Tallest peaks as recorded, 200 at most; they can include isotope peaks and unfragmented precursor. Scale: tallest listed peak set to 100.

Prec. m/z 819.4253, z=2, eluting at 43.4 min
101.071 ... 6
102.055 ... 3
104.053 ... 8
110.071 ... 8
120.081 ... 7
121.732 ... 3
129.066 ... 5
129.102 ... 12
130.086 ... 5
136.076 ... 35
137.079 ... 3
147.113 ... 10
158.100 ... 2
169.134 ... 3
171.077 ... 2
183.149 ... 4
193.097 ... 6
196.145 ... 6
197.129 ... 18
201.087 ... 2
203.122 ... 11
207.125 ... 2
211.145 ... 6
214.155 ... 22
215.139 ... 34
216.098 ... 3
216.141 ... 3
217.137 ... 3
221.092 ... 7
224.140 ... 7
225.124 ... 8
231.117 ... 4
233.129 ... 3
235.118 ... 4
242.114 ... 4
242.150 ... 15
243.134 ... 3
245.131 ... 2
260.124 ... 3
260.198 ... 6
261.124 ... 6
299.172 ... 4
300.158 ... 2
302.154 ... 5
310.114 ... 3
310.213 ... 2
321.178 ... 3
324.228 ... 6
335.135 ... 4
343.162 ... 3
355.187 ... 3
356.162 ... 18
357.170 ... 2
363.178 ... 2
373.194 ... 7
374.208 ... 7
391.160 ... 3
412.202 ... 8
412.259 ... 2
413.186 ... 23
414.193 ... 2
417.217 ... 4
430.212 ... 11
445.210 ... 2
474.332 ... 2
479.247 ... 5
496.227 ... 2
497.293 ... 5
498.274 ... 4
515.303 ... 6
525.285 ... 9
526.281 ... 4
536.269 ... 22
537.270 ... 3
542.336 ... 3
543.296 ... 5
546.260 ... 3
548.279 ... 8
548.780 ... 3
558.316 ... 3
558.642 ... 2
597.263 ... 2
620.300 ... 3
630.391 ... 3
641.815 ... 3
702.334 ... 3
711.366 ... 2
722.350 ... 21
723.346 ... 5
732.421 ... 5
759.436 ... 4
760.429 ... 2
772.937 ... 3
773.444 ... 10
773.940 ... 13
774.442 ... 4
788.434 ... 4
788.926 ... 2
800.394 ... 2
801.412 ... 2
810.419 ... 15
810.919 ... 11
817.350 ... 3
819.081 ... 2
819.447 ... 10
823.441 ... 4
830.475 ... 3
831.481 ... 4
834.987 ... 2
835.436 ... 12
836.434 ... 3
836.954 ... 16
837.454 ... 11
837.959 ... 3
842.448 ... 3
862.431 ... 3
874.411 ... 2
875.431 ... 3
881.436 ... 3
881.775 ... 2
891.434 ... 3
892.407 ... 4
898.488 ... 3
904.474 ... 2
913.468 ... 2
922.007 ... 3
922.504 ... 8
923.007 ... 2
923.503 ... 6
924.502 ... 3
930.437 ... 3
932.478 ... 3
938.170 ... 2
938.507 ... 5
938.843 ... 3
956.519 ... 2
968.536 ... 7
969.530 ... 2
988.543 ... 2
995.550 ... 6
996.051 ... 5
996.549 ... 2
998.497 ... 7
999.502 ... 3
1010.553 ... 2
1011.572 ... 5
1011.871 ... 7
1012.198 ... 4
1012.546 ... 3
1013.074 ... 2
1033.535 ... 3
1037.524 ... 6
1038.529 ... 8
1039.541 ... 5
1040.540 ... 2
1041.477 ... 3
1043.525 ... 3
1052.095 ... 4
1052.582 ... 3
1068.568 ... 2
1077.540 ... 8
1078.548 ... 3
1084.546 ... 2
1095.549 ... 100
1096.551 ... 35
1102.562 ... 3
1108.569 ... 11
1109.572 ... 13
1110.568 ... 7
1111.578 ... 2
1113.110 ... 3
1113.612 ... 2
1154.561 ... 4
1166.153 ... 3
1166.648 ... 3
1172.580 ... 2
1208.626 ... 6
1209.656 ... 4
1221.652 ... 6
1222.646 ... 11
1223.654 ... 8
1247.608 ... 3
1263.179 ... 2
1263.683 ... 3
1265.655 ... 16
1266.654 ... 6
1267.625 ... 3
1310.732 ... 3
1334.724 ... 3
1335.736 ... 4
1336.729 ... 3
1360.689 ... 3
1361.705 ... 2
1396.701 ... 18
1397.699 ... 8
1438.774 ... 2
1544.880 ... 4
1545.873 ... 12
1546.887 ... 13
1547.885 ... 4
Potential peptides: {"QLMGLPYLWGGTSSK": "99%"}
Modifications: none
Chemical formula: C75H116N18O21S
Bonds covered: 11 of 14
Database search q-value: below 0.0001
Species: Cellulophaga lytica
Measured neutral mass: 1636.836 Da
Peak annotations: 101.071 a1+; 104.053 imm M; 129.102 y1-H2O+; 130.086 y1-NH3+; 136.076 imm Y; 137.079 imm Y iso1; 147.113 y1+; 183.149 LP-CO internal; 211.145 LP internal; 214.155 a2+; 216.098 GGT internal; 217.137 LM-CO internal; 224.140 b2-H2O+; 225.124 b2-NH3+; 233.129 PY-CO internal; 242.150 b2+; 245.131 LM internal; 261.124 PY internal; 302.154 LMG internal; 321.178 y3+; 356.162 b3-NH3+; 373.194 b3+; 374.208 LPY internal; 412.202 b4-H2O+; 413.186 b4-NH3+; 414.193 b4-NH3+ iso1; 430.212 b4+; 479.247 y5+; 515.303 a5+; 525.285 b5-H2O+; 536.269 y6+; 537.270 y6+ iso1; 543.296 b5+; 548.279 y10++; 548.780 y10++ iso1; 722.350 y7+; 810.419 p-H2O++; 810.919 p-H2O++ iso1; 835.436 y8+; 836.434 y8+ iso1; 898.488 b8-H2O+; 998.497 y9+; 999.502 y9+ iso1; 1077.540 y10-H2O+; 1078.548 y10-H2O+ iso1; 1095.549 y10+; 1096.551 y10+ iso1; 1208.626 y11+; 1265.655 y12+; 1266.654 y12+ iso1; 1396.701 y13+; 1397.699 y13+ iso1
Probable co-eluting peptide: YGNTTSATLPLLLADYENQLKK, 3+, precursor 818.44. Ions: 221.092 b2+; 335.135 b3+; 630.391 y5+; 759.436 y6+; 922.504 y7+; 1037.524 y8+; 1108.569 y9+; 1221.652 y10+; 1544.880 y13+

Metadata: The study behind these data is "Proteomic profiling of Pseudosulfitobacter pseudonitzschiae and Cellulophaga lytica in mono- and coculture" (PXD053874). Species in the dataset: Cellulophaga lytica and Pseudosulfitobacter pseudonitzschiae. Sample details: material: cells from agar colonies; medium: RMAR agar (1.2% agar). Peptides were produced with trypsin as the protease. MS instrument: Orbitrap Exploris 480 | fragmentation: HCD.